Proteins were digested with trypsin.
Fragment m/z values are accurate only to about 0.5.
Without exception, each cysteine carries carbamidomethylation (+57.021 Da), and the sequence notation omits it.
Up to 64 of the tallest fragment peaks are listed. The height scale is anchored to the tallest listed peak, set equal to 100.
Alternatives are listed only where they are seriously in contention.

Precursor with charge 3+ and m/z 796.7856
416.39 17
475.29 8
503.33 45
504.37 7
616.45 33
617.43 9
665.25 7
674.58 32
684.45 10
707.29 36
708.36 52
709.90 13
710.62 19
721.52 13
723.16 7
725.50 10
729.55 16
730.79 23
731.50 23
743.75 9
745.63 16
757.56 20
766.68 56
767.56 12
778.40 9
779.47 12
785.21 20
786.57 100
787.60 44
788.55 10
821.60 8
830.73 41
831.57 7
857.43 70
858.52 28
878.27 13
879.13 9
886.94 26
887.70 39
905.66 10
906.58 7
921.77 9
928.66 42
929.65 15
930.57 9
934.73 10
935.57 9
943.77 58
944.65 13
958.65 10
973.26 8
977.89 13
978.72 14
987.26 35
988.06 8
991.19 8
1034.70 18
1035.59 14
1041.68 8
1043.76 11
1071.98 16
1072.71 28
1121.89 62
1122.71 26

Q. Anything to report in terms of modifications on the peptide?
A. No, nothing to report.

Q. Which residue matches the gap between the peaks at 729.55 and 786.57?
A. The two peaks differ by 57.02; this matches glycine (G), residue mass 57.02.

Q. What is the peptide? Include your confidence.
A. LSFSELLDKADQLAAGLLSLGVK (confidence 99%)

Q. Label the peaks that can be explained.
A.
  416.39 y4
  503.33 y5
  616.45 y6
  729.55 y7
  786.57 y8
  857.43 y9
  928.66 y10
  1041.68 y11
  977.89 y19++
  674.58 b12++
  766.68 b14++
  830.73 b16++
  886.94 b17++
  943.77 b18++
  987.26 b19++
  1043.76 b20++
  1121.89 b22++
  665.25 b12-H2O++
  757.56 b14-H2O++
  821.60 b16-H2O++
  934.73 b18-H2O++
  1034.70 b20-H2O++
  504.37 y5 isotope
  617.43 y6 isotope
  787.60 y8 isotope
  858.52 y9 isotope
  929.65 y10 isotope

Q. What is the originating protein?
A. Medium-chain acyl-CoA ligase ACSF2, mitochondrial (CGI_10015331, K1R4C4), residues 89 to 111 (other genes whose proteins hold it: 2).

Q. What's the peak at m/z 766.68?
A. At m/z 766.68 the ion is b14++, which denotes the first 14 residues (LSFSELLDKADQLA), charge 2+.